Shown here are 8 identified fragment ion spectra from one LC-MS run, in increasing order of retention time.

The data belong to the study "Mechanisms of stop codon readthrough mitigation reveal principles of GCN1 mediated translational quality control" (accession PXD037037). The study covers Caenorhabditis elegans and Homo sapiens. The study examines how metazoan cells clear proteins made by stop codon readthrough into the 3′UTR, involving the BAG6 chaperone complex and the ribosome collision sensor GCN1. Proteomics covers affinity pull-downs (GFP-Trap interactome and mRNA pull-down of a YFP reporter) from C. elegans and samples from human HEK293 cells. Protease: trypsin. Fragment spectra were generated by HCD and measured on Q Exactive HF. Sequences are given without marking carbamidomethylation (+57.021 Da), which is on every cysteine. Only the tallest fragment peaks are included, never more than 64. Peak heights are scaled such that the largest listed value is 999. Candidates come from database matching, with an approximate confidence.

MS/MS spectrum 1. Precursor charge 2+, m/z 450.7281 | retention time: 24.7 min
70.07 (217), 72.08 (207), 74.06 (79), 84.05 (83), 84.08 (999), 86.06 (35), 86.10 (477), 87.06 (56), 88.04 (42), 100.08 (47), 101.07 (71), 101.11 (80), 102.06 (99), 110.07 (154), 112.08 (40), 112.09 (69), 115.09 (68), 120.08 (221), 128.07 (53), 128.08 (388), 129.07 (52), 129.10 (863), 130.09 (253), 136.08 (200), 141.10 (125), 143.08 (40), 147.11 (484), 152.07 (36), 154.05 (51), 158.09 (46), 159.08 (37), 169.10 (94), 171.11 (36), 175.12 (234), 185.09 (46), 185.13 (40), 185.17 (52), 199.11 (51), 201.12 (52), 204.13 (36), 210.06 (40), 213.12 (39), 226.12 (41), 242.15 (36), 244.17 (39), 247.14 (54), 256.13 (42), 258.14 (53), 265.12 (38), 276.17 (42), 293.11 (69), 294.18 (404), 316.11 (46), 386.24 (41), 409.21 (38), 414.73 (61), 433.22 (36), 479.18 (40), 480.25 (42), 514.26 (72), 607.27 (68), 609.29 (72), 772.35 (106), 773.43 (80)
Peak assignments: 147.11 = y1, 294.18 = y2, 409.21 = y3, 480.25 = y4, 609.29 = y5, 772.35 = y6, 607.27 = b5, 129.10 = y1-H2O, 130.09 = y1-NH3, 276.17 = y2-H2O, 101.11 = a1, 316.11 = int EAD, 479.18 = int YEAD, 84.05 = imm E-H2O, 84.08 = imm K-NH3, 88.04 = imm D, 102.06 = imm E, 120.08 = imm F, 136.08 = imm Y
First choice: KYEADFK
Estimated probability: 99%
Next best: -
Protein: Isocitrate dehydrogenase [NADP] (idh-2, O17643); Neutral mass: 899.442 Da

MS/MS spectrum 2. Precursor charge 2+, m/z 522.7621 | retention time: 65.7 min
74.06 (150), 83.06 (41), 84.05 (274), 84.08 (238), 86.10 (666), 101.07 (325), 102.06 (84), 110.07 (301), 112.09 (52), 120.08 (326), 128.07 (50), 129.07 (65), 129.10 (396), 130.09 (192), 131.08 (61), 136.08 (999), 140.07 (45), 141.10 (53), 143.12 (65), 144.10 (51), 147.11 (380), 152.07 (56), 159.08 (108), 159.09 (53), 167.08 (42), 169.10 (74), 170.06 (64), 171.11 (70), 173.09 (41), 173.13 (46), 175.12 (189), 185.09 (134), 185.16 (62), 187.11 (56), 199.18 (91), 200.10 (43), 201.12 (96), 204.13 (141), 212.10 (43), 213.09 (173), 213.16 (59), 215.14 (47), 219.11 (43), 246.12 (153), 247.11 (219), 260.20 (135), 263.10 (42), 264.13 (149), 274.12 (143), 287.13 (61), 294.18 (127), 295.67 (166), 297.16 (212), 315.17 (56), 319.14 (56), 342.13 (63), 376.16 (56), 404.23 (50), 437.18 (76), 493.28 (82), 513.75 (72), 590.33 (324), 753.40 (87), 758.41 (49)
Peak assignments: 147.11 = y1, 294.18 = y2, 493.28 = y4, 590.33 = y5, 295.67 = y5²⁺, 753.40 = y6, 129.10 = y1-H2O, 130.09 = y1-NH3, 404.23 = y3-H2O, 274.12 = b2-H2O, 437.18 = b3-H2O, 101.07 = a1, 264.13 = a2, 513.75 = parent-H2O²⁺, 297.16 = int PAQ, 84.05 = imm Q-NH3, 84.08 = imm K-NH3, 120.08 = imm F, 136.08 = imm Y
First choice: QYYPAQFK
Estimated probability: 99%
Next best: -
Protein: Intestinal acid PHOsphatase (pho-4, Q22525); Neutral mass: 1043.510 Da

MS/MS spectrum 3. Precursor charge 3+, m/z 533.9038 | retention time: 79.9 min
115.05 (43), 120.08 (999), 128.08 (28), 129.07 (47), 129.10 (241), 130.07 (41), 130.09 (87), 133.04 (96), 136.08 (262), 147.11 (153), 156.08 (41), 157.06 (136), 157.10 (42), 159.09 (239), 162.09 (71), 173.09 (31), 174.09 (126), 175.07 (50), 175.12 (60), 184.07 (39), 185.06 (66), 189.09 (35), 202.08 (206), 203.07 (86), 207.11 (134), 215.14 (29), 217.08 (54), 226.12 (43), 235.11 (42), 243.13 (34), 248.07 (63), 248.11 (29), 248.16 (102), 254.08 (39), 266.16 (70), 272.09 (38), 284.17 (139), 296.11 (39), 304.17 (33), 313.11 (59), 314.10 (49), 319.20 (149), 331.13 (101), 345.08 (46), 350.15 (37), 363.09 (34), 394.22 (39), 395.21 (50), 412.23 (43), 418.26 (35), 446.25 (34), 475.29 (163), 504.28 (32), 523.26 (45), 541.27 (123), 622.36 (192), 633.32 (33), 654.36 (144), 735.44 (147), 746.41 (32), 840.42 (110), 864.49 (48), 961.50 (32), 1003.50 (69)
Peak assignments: 147.11 = y1, 284.17 = y2, 412.23 = y3, 541.27 = y4, 654.36 = y5, 1003.50 = y7, 235.11 = b2, 129.10 = y1-H2O, 130.09 = y1-NH3, 266.16 = y2-H2O, 394.22 = y3-H2O, 523.26 = y4-H2O, 207.11 = a2, 175.07 = int SD-CO, 185.06 = int SD-H2O, 203.07 = int SD, 215.14 = int IE-CO, 243.13 = int IE, 248.07 = int SC, 350.15 = int YW, 120.08 = imm F, 133.04 = imm C(cam), 136.08 = imm Y, 159.09 = imm W
First choice: FSDSCYWIEQHK
Estimated probability: 99%
Next best: -
Protein: C-type lectin domain-containing protein (clec-266, H2KZ07); Neutral mass: 1598.690 Da
Probably mixed in: NSELFGVATK [z=2] - 202.08 = b2, 248.16 = y2, 319.20 = y3, 331.13 = b3, 418.26 = y4, 475.29 = y5, 622.36 = y6, 735.44 = y7, 864.49 = y8

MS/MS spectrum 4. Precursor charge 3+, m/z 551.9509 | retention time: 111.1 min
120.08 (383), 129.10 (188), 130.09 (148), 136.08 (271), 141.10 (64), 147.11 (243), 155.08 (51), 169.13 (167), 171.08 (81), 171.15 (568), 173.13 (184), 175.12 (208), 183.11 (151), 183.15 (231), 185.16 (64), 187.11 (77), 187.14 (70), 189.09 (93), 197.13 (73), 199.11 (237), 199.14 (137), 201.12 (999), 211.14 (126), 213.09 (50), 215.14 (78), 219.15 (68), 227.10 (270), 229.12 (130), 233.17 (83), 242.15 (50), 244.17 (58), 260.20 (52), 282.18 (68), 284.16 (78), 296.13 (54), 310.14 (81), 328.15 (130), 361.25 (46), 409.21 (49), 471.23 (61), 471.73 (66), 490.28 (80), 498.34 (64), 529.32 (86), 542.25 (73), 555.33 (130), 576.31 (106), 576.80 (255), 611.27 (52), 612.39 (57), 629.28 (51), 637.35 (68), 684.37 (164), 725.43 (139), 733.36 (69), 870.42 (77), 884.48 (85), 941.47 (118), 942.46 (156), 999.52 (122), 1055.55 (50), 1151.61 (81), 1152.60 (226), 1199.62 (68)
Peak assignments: 147.11 = y1, 260.20 = y2, 361.25 = y3, 555.33 = y5, 684.37 = y6, 884.48 = y8, 999.52 = y9, 1199.62 = y11, 229.12 = b2, 129.10 = y1-H2O, 130.09 = y1-NH3, 201.12 = a2, 296.13 = int GHT, 310.14 = int PET-H2O, 328.15 = int PET, 542.25 = int PETVD, 629.28 = int PETVDS
First choice: DLPETVDSLEGHTLK
Estimated probability: 99%
Next best: -
Protein: Protein containing ALS2cr12 (ALS2CR12) signature (pals-6, O45258); Neutral mass: 1652.831 Da

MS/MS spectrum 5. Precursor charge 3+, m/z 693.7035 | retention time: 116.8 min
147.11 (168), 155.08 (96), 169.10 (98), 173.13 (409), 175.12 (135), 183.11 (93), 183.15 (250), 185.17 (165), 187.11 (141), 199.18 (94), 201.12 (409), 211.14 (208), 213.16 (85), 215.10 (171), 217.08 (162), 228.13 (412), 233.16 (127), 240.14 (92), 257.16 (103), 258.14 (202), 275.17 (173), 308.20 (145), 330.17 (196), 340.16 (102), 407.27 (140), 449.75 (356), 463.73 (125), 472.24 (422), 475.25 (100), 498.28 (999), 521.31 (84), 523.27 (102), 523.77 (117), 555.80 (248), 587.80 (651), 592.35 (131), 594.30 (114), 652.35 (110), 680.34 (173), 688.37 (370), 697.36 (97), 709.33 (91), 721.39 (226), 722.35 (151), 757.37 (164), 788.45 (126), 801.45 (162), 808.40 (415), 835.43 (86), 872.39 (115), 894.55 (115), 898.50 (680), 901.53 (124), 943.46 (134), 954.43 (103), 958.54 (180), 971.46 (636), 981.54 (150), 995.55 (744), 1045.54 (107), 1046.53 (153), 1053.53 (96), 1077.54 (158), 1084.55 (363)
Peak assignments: 147.11 = y1, 275.17 = y2, 475.25 = y4, 688.37 = y6, 801.45 = y7, 898.50 = y8, 449.75 = y8²⁺, 995.55 = y9, 498.28 = y9²⁺, 215.10 = b2, 680.34 = b6, 808.40 = b7, 971.46 = b8, 1084.55 = b9, 257.16 = y2-H2O, 258.14 = y2-NH3, 954.43 = b8-NH3, 187.11 = a2, 943.46 = a8, 183.15 = int LP-CO, 185.17 = int IV-CO, 211.14 = int LP, 213.16 = int IV, 308.20 = int LPP, 330.17 = int DLT, 407.27 = int PPIV, 521.31 = int PPIVN, 592.35 = int PPIVNA
First choice: VDLTNHQYLPPIVNAEQK
Estimated probability: 99%
Next best: -
Protein: ZM domain-containing protein (hpo-34, K8FDY0); Neutral mass: 2078.089 Da

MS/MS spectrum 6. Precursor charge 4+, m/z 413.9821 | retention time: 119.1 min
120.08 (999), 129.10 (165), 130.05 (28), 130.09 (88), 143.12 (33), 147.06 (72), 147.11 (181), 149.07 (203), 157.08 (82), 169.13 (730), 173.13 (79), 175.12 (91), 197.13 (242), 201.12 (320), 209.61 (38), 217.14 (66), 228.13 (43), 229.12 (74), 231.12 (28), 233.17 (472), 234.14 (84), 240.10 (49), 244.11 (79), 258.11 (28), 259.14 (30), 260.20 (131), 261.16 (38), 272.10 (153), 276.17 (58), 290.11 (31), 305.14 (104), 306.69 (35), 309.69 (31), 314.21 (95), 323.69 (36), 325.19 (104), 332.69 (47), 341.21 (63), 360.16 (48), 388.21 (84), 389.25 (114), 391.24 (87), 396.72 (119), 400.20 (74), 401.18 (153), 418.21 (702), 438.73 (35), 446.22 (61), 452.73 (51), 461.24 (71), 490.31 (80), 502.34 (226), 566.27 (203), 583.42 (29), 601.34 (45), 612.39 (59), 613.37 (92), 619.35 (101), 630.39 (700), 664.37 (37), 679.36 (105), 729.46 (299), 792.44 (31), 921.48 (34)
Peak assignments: 147.11 = y1, 260.20 = y2, 391.24 = y3, 490.31 = y4, 619.35 = y5, 664.37 = b6, 332.69 = b6²⁺, 792.44 = b7, 396.72 = b7²⁺, 921.48 = b8, 461.24 = b8²⁺, 129.10 = y1-H2O, 130.09 = y1-NH3, 601.34 = y5-H2O, 323.69 = b6-H2O²⁺, 388.21 = b7-NH3²⁺, 452.73 = b8-NH3²⁺
First choice: KVHGLEQEIEVMLK
Estimated probability: 90%
Next best: -
Protein: Major sperm protein (vpr-1, O44782); Neutral mass: 1651.899 Da

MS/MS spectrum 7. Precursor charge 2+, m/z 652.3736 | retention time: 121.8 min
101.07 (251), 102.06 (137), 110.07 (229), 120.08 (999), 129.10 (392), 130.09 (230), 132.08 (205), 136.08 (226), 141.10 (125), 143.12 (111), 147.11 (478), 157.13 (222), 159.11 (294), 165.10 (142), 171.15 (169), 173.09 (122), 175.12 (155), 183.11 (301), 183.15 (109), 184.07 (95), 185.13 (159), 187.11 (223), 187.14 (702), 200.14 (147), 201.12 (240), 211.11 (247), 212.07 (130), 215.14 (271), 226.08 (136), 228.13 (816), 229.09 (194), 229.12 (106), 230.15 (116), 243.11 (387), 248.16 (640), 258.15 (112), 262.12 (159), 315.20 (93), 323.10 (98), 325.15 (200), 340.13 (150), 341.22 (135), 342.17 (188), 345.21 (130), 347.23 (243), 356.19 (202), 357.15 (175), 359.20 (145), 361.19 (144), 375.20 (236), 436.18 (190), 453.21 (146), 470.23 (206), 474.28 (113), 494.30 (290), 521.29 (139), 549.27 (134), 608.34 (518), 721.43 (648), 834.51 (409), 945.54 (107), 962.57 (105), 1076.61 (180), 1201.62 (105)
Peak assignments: 147.11 = y1, 248.16 = y2, 347.23 = y3, 494.30 = y4, 608.34 = y5, 721.43 = y6, 834.51 = y7, 962.57 = y8, 1076.61 = y9, 228.13 = b2, 342.17 = b3, 470.23 = b4, 129.10 = y1-H2O, 130.09 = y1-NH3, 230.15 = y2-H2O, 945.54 = y8-NH3, 211.11 = b2-NH3, 325.15 = b3-NH3, 453.21 = b4-NH3, 200.14 = a2, 183.11 = int VT-H2O, 201.12 = int VT, 229.09 = int NN, 243.11 = int NQ, 262.12 = int NF, 341.22 = int LIN, 356.19 = int NQL, 357.15 = int NNQ, 361.19 = int NFV, 375.20 = int INF, 101.07 = imm Q, 120.08 = imm F
First choice: INNQLINFVTK
Estimated probability: 99%
Next best: -
Protein: TPM domain-containing protein (CELE_Y12A6A.1, Q9XXJ4); Neutral mass: 1302.733 Da

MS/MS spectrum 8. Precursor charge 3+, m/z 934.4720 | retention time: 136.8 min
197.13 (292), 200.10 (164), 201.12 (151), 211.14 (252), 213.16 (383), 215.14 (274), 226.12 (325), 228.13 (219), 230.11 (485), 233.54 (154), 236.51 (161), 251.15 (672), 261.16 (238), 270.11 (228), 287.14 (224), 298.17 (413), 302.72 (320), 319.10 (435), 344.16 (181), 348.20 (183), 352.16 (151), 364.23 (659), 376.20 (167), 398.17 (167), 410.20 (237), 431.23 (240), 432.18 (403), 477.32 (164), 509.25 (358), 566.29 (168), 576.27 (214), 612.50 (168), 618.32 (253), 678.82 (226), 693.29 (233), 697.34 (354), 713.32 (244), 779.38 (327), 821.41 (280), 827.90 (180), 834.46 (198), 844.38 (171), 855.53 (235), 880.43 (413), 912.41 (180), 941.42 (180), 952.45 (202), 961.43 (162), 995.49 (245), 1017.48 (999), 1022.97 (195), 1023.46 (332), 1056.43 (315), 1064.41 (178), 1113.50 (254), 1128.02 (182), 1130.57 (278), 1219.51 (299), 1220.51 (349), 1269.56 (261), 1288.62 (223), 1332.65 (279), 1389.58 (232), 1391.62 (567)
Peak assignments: 376.20 = y3, 779.38 = y6, 880.43 = y7, 1017.48 = y8, 509.25 = y8²⁺, 1130.57 = y9, 1332.65 = y11, 995.49 = y18²⁺, 298.17 = b3, 576.27 = b5, 713.32 = b6, 678.82 = b13²⁺, 952.45 = b9-H2O, 344.16 = int QQS
First choice: SPLYDHVSASLEGITTIHTFQQSNR
Estimated probability: 90%
Next best: -
Protein: Multidrug resistance-associated protein 5 (mrp-5, G5EE72); Neutral mass: 2800.394 Da